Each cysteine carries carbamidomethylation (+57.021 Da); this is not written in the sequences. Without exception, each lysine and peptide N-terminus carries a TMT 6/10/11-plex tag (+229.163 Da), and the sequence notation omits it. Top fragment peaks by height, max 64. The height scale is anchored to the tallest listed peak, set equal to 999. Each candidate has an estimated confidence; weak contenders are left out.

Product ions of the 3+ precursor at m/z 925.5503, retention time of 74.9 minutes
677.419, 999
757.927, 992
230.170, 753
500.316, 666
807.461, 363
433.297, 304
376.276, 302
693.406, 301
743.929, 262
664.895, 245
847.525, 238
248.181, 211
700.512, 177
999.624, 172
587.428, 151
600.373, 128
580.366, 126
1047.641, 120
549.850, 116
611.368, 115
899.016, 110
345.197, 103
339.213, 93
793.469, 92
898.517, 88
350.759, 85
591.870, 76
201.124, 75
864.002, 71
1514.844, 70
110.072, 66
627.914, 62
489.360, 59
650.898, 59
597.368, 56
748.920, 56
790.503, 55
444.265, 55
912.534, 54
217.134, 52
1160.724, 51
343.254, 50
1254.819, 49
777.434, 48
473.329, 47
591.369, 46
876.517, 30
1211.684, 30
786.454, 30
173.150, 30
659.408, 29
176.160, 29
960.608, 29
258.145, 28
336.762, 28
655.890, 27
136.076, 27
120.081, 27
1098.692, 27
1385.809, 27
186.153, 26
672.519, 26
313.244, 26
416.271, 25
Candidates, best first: {"KLPSDVTEGEVISLGLPFGK via the M+1 peak": "90%"}
Modifications: only the fixed ones
Formula: C119[13C]12H216N25[15N]3O36
Calculated mass: 2772.6246 Da
Matched intensity: 81%
Bond coverage: 17 of 19
Assignments: 120.081 is immonium F, 201.124 is int VT, 230.170 is intact tag, 258.145 is int SLG, 339.213 is y_4++, 350.759 is b_2++, 376.276 is y_1+, 416.271 is y_2-NH3+, 433.297 is y_2+, 500.316 is b_5++, 549.850 is b_6++, 580.366 is y_3+, 587.428 is b_1+, 591.369 is b_7-H2O++, 591.870 is b_7-H2O++ isotope, 600.373 is b_7++, 655.890 is b_8-H2O++, 659.408 is y_4-H2O+, 664.895 is b_8++, 672.519 is a_2+, 677.419 is y_4+, 693.406 is b_9++, 700.512 is b_2+, 748.920 is b_10-H2O++, 757.927 is b_10++, 790.503 is y_5+, 807.461 is b_11++, 847.525 is y_6+, 864.002 is b_12++, 898.517 is b_13-H2O++, 899.016 is b_13-H2O++ isotope, 960.608 is y_7+, 999.624 is b_5+, 1047.641 is y_8+, 1098.692 is b_6+, 1160.724 is y_9+, 1385.809 is b_9+, 1514.844 is b_10+

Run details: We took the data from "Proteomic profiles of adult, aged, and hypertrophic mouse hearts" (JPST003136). The sample analysed here came from Mus musculus. Recorded for this sample: strain: C57BL/6J; material: heart left ventricle. Proteins were proteolysed with trypsin. Fragmentation was carried out by HCD, with Q Exactive as the instrument.